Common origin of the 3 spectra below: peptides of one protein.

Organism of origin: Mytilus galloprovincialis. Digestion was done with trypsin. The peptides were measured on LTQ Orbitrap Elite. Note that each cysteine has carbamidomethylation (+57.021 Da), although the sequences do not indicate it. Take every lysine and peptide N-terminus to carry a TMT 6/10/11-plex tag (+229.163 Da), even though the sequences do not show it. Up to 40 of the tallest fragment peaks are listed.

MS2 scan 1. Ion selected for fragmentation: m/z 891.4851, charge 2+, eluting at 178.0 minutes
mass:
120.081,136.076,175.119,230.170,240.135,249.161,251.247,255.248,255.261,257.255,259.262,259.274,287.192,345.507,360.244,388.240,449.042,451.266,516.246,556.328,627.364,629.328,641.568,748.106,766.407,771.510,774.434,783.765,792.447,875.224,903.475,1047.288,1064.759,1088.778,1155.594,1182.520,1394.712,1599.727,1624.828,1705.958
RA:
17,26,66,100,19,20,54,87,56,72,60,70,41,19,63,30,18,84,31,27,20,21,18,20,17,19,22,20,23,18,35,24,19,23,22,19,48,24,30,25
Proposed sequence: GTPAAFEILSDYIR
Certainty: very high, 99%
Fragment assignments: 120.08: imm(F), 136.08: imm(Y), 175.12: y1, 230.17: cleaved tag, 240.14: int PAA, 287.19: b1, 360.24: a2, 388.24: b2, 451.27: y3, 516.25: int PAAFE, 556.33: b4, 627.36: b5, 629.33: int PAAFEI, 766.41: y6, 774.43: b6, 903.48: b7, 1155.59: y9, 1394.71: y12

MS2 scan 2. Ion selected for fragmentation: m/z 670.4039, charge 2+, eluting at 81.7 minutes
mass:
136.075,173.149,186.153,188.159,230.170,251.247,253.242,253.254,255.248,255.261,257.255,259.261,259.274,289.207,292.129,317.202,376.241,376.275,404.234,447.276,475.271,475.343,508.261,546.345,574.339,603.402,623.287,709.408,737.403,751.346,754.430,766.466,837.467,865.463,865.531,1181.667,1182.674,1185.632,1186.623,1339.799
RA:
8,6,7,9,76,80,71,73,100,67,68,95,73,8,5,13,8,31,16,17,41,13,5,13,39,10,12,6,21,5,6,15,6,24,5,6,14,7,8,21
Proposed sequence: SSAVYQVK
Certainty: very high, 99%
Fragment assignments: 136.08: imm(Y), 230.17: cleaved tag, 289.21: a1, 317.20: b1, 376.24: a2, 376.28: y1, 404.23: b2, 447.28: a3, 475.27: b3, 475.34: y2, 546.35: a4, 574.34: b4, 603.40: y3, 709.41: a5, 737.40: b5, 766.47: y4, 837.47: a6, 865.46: b6, 865.53: y5, 1339.80: parent

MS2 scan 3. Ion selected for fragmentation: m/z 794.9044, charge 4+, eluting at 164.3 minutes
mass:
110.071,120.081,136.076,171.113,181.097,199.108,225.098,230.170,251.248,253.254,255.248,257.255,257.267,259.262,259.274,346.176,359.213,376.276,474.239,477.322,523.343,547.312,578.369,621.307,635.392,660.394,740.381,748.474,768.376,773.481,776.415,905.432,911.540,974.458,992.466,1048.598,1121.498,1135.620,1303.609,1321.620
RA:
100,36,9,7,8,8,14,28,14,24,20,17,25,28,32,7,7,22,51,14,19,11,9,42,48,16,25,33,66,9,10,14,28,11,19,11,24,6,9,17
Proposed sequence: EN[Deamidated]FFHSEISPTFFVESHYIGTTK
Certainty: very high, 99%
Fragment assignments: 110.07: imm(H), 120.08: imm(F), 136.08: imm(Y), 171.11: int IG, 181.10: int PT-H2O, 199.11: int PT, 225.10: int HS, 230.17: cleaved tag, 346.18: int PTF, 359.21: b1, 376.28: y1, 474.24: b2, 477.32: y2, 578.37: y3, 621.31: b3, 635.39: y4, 740.38: a4, 748.47: y5, 768.38: b4, 905.43: b5, 911.54: y6, 974.46: b6-H2O, 992.47: b6, 1048.60: y7, 1121.50: b7, 1135.62: y8, 1303.61: b9-H2O, 1321.62: b9

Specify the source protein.
Vitellogenin (MGAL_10B083961, A0A8B6F3S5).